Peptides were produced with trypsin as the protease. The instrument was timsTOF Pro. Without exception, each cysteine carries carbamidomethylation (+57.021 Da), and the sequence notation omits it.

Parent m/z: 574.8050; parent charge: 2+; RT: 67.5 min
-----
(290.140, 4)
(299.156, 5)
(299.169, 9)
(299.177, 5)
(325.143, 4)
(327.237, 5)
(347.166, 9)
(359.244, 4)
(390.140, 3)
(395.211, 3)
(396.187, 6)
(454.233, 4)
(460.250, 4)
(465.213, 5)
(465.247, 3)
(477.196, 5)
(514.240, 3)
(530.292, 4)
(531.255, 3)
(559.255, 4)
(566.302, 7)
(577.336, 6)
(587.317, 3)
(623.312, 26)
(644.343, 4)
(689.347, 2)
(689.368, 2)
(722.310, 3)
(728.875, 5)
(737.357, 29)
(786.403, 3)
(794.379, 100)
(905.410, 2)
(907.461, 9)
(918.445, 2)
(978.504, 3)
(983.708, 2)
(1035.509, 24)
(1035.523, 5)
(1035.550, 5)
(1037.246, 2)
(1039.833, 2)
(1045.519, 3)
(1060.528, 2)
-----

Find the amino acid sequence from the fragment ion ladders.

Taking the precursor at m/z 574.8050 with its charge of 2+, we get a neutral mass of 1147.595 Da.

y ladder from the C-terminus, baseline water + proton = 19.018:
y ion 347.166: +328.148 = a gap (residues unknown)
y ion 460.250: +113.084 = L/I
y ion 623.312: +163.062 = Y
y ion 737.357: +114.045 = N
y ion 794.379: +57.022 = G
y ion 907.461: +113.082 = L/I
y ion 978.504: +71.043 = A
y ion 1035.523: +57.019 = G
MH+ - last y ion: 113.08 = L/I

Together the steps give LGALGNYL<328.148>, with each open stretch written as its mass. Mass does not tell L from I, so L stands for either.

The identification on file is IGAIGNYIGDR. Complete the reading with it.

328.148 = GDR (calculated 328.150)
Its calculated mass is 1147.599 Da, and the precursor gives 1147.595.

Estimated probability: 99%
Ion assignments: GAIG internal (299.169), y3 (347.166), y8^2+ (454.233), y4 (460.250), y5 (623.312), b7 (689.368), y6 (737.357), y7 (794.379), y8 (907.461), y9 (978.504), y10 (1035.523)